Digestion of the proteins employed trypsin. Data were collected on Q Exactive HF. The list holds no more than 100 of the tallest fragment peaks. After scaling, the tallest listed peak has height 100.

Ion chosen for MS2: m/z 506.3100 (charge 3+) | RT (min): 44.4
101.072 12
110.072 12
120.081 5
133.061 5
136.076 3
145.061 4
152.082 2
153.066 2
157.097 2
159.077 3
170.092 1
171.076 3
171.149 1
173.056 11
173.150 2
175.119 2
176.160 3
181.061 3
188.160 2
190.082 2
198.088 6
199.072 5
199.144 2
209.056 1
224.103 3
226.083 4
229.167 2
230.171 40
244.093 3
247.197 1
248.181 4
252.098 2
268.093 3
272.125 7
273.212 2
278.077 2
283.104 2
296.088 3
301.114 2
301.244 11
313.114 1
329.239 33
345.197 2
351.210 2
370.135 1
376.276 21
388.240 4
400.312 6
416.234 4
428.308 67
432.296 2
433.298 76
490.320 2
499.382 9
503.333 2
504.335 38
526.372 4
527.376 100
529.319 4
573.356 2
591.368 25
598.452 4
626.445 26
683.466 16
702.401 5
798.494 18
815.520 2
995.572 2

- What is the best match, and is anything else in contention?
  [TMT6plex]-VVVVGDQSAGK[TMT6plex] (near certain)

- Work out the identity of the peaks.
  101.07 → Q immonium
145.06 → int GD-CO
157.10 → int VG
159.08 → int SA
171.15 → int VV-CO
173.06 → int GD
199.14 → int VV
230.17 → tag ion
244.09 → int DQ
272.13 → int VGD
301.11 → int GDQ
301.24 → a1
329.24 → b1
351.21 → y5-H2O^2+
376.28 → y1
400.31 → a2
428.31 → b2
433.30 → y2
499.38 → a3
504.34 → y3
527.38 → b3
573.36 → y4-H2O
591.37 → y4
598.45 → a4
626.45 → b4
683.47 → b5
702.40 → y5-NH3
798.49 → b6
995.57 → b8-H2O

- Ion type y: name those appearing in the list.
  y1, y2, y3 and y4.

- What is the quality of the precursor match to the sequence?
  Taking 506.3082 as the calculated m/z, the error equals +3.6 ppm.

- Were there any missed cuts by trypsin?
  No, none.